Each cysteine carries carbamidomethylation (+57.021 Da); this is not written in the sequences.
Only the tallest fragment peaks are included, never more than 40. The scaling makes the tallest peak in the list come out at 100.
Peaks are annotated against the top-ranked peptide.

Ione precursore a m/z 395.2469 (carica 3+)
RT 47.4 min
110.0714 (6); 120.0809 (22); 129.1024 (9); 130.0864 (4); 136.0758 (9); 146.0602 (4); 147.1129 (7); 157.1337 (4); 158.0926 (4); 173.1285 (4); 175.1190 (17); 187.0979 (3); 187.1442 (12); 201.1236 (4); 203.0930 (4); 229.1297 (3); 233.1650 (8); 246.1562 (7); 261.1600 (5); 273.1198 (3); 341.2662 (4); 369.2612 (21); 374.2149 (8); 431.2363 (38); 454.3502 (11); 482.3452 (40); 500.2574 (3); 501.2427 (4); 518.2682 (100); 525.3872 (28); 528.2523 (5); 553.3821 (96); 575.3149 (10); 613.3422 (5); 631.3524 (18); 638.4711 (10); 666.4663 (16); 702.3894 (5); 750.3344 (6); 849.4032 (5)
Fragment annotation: 120.0809: b2-NH3 2+ | 158.0926: y1-NH3 | 173.1285: internal LS-CO | 175.1190: y1 | 201.1236: internal LS | 229.1297: y2-NH3 | 233.1650: b4-NH3 2+ | 246.1562: y2 | 273.1198: internal SGQ | 341.2662: a3 | 369.2612: b3 | 374.2149: y3 | 431.2363: y4 | 454.3502: a4 | 482.3452: b4 | 500.2574: y5-H2O | 501.2427: y5-NH3 | 518.2682: y5 | 525.3872: a5 | 553.3821: b5 | 613.3422: y6-H2O | 631.3524: y6 | 638.4711: a6 | 666.4663: b6 | 702.3894: y7
Peptide call: RVLLALSGQAR 0.99
Mods: none; Monoisotopic mass: 1182.7197 Da; Error: -0.7 ppm; Source protein: Carbohydrate sulfotransferase 13 (CHST13, Q8NET6); Protein positions: 122-132; Organism: Homo sapiens; Observed mass: 1182.719 Da; Stretches of unproven order: R1-L3

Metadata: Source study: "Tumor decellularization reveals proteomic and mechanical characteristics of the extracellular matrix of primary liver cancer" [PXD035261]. The sample derives from Homo sapiens. Protein cleavage by trypsin. The instrument was Orbitrap Fusion Lumos, and the fragmentation method was HCD.